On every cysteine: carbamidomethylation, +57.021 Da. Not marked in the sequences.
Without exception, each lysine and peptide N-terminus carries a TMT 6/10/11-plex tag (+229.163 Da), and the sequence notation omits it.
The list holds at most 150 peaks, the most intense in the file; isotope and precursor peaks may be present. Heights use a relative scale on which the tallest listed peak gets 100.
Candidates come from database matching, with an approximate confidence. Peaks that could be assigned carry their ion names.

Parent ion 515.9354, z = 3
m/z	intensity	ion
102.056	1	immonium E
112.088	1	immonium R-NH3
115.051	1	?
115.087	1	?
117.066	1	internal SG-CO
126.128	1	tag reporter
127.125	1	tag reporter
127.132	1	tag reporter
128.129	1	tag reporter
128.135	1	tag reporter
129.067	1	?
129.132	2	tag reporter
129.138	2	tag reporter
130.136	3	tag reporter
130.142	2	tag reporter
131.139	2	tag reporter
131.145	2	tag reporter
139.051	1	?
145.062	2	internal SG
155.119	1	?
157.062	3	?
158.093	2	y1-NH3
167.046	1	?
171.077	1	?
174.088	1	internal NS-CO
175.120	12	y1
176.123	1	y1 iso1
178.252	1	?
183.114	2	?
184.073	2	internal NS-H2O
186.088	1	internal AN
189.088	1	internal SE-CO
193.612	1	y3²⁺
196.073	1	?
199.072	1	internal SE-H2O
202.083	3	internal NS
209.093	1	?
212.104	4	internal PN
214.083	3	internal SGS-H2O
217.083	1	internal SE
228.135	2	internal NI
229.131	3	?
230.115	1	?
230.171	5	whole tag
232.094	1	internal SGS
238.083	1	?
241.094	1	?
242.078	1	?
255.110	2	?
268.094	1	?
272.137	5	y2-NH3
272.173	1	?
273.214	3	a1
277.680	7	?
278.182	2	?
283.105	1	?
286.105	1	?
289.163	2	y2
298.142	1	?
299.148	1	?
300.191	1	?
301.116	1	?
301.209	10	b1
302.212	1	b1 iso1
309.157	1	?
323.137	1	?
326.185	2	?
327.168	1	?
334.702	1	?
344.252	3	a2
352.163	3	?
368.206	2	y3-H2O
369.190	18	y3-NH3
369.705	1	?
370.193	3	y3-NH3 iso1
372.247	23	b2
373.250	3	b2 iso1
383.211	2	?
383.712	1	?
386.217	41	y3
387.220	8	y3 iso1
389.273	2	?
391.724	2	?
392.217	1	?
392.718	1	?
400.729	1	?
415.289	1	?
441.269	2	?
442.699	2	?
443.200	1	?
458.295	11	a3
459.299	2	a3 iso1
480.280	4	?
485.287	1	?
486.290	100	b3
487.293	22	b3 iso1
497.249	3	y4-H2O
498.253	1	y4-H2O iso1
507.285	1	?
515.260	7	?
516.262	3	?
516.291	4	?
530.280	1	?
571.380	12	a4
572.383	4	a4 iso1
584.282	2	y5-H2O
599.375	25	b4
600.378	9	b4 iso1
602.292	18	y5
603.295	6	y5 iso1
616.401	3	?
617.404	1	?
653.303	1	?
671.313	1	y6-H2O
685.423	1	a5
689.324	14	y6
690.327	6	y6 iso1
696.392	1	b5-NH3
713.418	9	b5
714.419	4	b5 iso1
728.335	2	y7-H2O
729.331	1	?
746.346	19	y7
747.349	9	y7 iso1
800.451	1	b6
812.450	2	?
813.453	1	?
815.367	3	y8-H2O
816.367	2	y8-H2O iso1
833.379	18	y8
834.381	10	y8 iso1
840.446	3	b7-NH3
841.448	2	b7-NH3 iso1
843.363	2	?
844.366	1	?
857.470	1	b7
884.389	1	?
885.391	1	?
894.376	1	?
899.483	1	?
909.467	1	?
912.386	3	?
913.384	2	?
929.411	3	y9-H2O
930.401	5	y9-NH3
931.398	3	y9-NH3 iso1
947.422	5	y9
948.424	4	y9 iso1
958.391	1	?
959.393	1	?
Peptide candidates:
#1 AANINSGSSEPNR	99%
Modifications: only the fixed ones; Elemental formula: C59[13C]4H105N20[15N]O24; Calculated mass: 1544.7746 Da; Precursor mass error: +6.3 ppm; Intensity explained: 83%; Bond coverage: 11 of 12; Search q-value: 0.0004; Protein match: Large ribosomal subunit protein uL11 (rplK, B8G1V0); Residues: 82-94; Organism: Desulfitobacterium hafniense; Measured neutral mass: 1544.784 Da; Residues the ladder does not order: S9-E10

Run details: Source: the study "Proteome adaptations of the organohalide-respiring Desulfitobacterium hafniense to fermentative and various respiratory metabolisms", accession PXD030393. The sample comes from Desulfitobacterium hafniense DCB-2. Recorded for this sample: strain: DCB-2; material: cells; extract: OFF-Gel peptide fraction; fraction: 06. The protein sample was treated with trypsin for digestion. Run on Orbitrap Fusion Lumos, fragmented with HCD.